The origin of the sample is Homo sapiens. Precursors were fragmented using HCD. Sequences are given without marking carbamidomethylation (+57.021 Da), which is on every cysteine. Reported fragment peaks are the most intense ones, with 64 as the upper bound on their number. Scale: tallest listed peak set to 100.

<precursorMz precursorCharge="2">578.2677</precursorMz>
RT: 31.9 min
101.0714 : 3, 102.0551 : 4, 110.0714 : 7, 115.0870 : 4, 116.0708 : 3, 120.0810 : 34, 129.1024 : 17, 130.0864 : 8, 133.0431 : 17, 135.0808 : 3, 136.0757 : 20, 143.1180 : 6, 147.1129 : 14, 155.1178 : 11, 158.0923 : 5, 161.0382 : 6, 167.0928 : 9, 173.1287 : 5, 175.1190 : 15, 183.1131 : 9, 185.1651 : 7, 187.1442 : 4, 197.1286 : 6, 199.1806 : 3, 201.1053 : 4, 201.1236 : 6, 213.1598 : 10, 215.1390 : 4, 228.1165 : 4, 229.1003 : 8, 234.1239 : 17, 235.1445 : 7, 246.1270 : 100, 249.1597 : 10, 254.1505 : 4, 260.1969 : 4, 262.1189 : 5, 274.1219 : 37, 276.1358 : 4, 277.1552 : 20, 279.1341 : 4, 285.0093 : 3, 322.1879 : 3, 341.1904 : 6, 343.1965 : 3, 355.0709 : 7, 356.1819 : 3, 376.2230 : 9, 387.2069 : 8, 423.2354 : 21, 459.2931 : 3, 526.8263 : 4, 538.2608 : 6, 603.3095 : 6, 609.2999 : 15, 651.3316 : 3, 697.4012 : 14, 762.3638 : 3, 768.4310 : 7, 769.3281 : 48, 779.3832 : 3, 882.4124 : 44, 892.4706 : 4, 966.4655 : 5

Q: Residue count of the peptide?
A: 9 residues.

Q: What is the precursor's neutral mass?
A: 1154.521 Da, from (m/z − 1.00728) × 2.

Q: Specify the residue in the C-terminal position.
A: R (arginine).

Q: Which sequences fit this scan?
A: CLICADTFR
Estimated confidence: almost certain

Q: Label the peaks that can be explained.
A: immonium F = 120.0810; a(1) = 133.0431; y(1)-NH3 = 158.0923; y(1) = 175.1190; a(2) = 246.1270; b(2) = 274.1219; y(2) = 322.1879; b(3) = 387.2069; y(3) = 423.2354; y(4) = 538.2608; y(5) = 609.2999; y(6) = 769.3281; y(7) = 882.4124

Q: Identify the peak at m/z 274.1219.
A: The signal at m/z 274.1219 is annotated b(2): the first 2 residues (CL), charge 1+.

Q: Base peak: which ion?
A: m/z 246.1270 = a(2); the first 2 residues (CL), charge 1+, minus CO.